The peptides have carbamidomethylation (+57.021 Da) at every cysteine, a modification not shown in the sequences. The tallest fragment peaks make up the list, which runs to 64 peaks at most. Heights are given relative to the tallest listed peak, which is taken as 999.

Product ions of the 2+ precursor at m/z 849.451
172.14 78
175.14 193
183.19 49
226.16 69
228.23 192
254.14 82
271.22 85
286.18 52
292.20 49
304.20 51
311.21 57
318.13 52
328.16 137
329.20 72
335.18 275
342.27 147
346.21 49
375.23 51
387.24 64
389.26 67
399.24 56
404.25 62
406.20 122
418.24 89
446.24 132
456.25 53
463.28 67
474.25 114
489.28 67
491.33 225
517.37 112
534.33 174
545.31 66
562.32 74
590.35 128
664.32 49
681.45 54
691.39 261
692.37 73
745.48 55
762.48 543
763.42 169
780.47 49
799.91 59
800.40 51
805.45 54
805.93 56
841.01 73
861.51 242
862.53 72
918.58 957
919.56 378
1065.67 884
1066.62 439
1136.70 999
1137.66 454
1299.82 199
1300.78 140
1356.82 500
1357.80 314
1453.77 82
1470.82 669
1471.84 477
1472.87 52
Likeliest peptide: VKNGYAFGVATVSTQR
Match probability: 0.99
Alternative assignments: none found
Formula: C75H120N22O23
Calculated mass: 1696.8897 Da
Share of listed intensity explained: 79%
Bonds covered: 14 of 15
Stretches of unproven order: T14-Q15
What each peak is: 175.14: y1, 404.25: y3, 491.33: y4, 590.35: y5, 691.39: y6, 762.48: y7, 861.51: y8, 918.58: y9, 1065.67: y10, 1136.70: y11, 1299.82: y12, 1356.82: y13, 1470.82: y14, 799.91: y15++, 228.23: b2, 342.27: b3, 399.24: b4, 562.32: b5, 780.47: b7, 286.18: y2-NH3, 387.24: y3-NH3, 474.25: y4-NH3, 745.48: y7-NH3, 1453.77: y14-NH3, 545.31: b5-NH3, 534.33: a5, 692.37: y6 isotope, 862.53: y8 isotope, 919.56: y9 isotope, 1066.62: y10 isotope, 1137.66: y11 isotope, 1300.78: y12 isotope, 1357.80: y13 isotope, 1471.84: y14 isotope

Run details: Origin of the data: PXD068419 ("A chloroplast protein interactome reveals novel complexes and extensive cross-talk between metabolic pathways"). The analysed material came from Chlamydomonas reinhardtii. The sample: material: cells; genotype: expressing Venus-3xFLAG-tagged chloroplast protein; treatment: anti-FLAG affinity purification; medium: TP medium, air bubbling, 150 umol photons m-2 s-1 light; extract: FLAG pull-down eluate, in-gel tryptic digest. Protease for the digest: trypsin. Tandem mass spectra were obtained on Orbitrap Fusion Lumos. Fragment masses are of low resolution, good to about 0.5 m/z.